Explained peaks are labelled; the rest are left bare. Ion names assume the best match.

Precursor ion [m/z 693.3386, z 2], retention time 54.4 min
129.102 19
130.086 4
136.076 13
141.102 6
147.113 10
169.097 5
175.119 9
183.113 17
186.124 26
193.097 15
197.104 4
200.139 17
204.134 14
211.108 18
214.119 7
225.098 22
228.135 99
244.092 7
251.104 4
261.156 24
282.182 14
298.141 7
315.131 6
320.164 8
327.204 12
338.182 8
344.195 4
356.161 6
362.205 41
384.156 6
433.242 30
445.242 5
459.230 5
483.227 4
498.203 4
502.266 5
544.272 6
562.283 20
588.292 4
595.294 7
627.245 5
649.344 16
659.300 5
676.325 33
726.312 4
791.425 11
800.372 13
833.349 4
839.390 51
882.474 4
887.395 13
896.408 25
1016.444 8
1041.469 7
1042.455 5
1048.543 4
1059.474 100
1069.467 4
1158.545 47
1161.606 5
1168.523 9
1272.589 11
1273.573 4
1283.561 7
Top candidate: not identified

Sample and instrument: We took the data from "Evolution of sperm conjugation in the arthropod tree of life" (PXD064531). Sample details: organism: Cuerna striata; material: spermatostyles (pooled from several males); extract: SDS-PAGE gel slice, in-gel tryptic digest; fraction: gel slice 2. Digestion was done with trypsin. For these measurements the instrument was Orbitrap Fusion Lumos.